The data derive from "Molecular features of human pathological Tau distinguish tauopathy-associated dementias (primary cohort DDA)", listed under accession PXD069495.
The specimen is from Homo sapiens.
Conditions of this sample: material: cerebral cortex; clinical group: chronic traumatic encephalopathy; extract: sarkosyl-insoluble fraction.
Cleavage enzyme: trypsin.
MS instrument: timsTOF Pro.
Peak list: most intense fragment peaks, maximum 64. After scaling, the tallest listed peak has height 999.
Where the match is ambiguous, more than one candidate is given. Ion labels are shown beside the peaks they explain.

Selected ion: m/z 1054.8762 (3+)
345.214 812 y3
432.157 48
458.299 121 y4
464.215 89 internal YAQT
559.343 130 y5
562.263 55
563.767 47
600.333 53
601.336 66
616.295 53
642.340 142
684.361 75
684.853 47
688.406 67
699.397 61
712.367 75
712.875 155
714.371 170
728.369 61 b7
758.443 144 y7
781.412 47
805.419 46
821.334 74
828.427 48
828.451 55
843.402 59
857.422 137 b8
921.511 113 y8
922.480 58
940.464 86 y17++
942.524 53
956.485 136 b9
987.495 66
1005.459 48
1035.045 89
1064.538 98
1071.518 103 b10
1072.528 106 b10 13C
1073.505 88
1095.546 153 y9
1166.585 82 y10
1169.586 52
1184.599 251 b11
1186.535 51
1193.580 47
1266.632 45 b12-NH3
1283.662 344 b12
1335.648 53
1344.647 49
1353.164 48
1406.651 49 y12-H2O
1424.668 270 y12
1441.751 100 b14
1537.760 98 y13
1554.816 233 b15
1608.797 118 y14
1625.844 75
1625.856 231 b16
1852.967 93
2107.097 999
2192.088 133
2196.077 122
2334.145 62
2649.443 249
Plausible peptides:
#1 LAINQGMEVDLVTGLAIEEAC[+71.0371]YAQTIPTK - 99%
Elemental formula: C138H228N34O46S2 | Error: +2.5 ppm | Cleavages seen: 17 of 28 | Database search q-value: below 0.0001 | From protein: Methylglutaconyl-CoA hydratase, mitochondrial (AUH, Q13825) | Stretches of unproven order: L1-M7, T13-G14, A23-Q24, P27-K29